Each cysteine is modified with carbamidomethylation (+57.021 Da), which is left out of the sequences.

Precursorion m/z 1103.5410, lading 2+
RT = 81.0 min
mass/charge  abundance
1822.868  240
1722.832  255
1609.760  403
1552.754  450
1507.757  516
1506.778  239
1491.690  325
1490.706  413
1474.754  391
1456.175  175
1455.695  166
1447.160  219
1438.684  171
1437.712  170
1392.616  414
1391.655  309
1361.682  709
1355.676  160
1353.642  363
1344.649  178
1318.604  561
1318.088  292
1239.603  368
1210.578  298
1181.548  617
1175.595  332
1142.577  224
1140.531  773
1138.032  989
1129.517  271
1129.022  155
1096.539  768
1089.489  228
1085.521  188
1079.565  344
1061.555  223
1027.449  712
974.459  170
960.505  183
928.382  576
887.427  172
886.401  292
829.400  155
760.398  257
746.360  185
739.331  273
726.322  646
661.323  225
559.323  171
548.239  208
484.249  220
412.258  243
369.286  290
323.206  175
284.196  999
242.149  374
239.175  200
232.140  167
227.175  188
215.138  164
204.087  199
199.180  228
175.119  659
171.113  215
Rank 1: LANNALGDNLNPIFSSNEFR
Probability: 0.90
Cleavages seen: 9 of 19; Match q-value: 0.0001; Protein: Chaoptin (100119402, A0A7M7GDB0); Position in protein: 133-152; Measured neutral mass: 2205.067 Da
Assignments:
  1096.539 y9
  175.119 y1
  1552.754 y13
  1609.760 y14
  1210.578 y10
  886.401 y7
  739.331 y6
  1722.832 y15
  484.249 b5
  548.239 y4-NH3
  1437.712 y12

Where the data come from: This sample is of Nasonia vitripennis origin. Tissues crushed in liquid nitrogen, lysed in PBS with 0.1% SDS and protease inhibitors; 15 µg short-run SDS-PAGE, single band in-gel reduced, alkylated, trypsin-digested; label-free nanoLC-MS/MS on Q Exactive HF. Protein cleavage by trypsin. Acquisition instrument: Q Exactive HF.